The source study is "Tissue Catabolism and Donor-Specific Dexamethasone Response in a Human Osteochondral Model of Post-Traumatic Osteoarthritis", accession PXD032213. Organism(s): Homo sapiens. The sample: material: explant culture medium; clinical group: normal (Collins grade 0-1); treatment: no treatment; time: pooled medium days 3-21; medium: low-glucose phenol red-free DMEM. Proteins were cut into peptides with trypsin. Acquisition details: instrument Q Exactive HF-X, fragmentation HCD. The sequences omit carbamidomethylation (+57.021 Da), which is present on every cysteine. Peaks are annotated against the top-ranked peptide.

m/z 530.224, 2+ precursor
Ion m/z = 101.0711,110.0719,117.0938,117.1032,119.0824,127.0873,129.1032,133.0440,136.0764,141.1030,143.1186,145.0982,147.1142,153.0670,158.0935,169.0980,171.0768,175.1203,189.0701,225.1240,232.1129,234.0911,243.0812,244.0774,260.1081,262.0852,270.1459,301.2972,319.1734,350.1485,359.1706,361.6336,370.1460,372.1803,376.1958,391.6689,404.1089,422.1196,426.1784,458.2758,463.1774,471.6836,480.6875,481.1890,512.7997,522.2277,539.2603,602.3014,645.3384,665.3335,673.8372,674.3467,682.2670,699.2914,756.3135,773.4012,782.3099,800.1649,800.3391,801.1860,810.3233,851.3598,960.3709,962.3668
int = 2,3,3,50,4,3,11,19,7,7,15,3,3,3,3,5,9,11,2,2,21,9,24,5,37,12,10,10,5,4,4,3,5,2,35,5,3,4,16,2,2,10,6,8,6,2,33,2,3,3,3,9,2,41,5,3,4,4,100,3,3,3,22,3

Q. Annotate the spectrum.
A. 175.1203 is y1+ +R, 319.1734 is y3+ +GS, 376.1958 is y4+ +G, 539.2603 is y5+ +Y, 699.2914 is y6+ +C, 350.1485 is y6++, 800.3391 is y7+ +T, 960.3709 is y8+ +C, 480.6875 is y8++, 260.1081 is b2+ +VC, 158.0935 is y1-NH3+, 359.1706 is y4-NH3+, 522.2277 is y5-NH3+, 682.2670 is y6-NH3+, 391.6689 is y7-H2O++, 471.6836 is y8-H2O++, 232.1129 is a2+, 234.0911 is CT-CO internal, 244.0774 is CT-H2O internal, 262.0852 is CT internal, 404.1089 is CTC-H2O internal, 422.1196 is CTC internal, 133.0440 is immonium C(cam), 136.0764 is immonium Y

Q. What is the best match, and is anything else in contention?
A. VCTCYGGSR
Confidence: 0.99

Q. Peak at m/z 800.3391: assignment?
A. Ion: y7+. m/z: 800.3391. Corresponds to the last 7 residues (TCYGGSR), charge 1+.

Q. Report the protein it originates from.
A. Fibronectin (FN1, P02751), residues 75 to 83.

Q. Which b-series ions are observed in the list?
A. b2.